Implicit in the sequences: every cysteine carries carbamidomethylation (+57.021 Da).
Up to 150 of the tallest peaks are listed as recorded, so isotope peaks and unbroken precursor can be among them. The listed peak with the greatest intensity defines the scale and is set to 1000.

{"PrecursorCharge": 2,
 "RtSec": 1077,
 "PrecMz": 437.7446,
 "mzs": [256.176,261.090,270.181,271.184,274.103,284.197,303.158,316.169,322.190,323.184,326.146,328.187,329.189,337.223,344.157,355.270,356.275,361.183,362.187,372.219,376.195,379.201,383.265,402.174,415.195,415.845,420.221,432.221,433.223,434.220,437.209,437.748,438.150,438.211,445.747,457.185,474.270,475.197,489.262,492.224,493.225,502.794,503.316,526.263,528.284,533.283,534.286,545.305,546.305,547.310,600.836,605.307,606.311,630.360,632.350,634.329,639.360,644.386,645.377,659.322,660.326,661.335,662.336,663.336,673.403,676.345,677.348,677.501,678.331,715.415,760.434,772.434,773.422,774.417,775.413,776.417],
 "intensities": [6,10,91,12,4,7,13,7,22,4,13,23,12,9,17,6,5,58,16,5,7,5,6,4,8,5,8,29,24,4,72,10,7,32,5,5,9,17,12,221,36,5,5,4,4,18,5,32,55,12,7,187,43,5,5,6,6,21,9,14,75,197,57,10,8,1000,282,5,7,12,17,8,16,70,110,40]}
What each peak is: y3 +EGR = 361.183, y4 +M = 492.224, y5 +I = 605.307, y5^2+ = 303.158, y6 +A = 676.345, y7 +V = 775.413, b3 +VVA = 270.181, b4 +I = 383.265, y3-17 = 344.157, y4-17 = 475.197, y6-17 = 659.322, y7-18^2+ = 379.201, a4 = 355.270, precursor^2+ = 437.748, int ME = 261.090, int VAI = 284.197, int AIM = 316.169, b3 isotope = 271.184, y3 isotope = 362.187, y4 isotope = 493.225, y5 isotope = 606.311, y6 isotope = 677.348, y7 isotope = 776.417
Candidate: VVAIMEGR, 0.99
Modified residues: none | Chemical formula: C37H67N11O11S | Calculated mass: 873.4742 Da | Explained intensity: 69% | Precursor neutral mass: 873.475 Da

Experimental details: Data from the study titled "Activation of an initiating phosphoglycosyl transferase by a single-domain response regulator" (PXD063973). The sample was prepared from Myxococcus xanthus DK 1622. The sample: strain: DK1622 background; material: cells. Proteins were digested with trypsin. Tandem mass spectra were obtained on Orbitrap Exploris 480 by means of HCD fragmentation.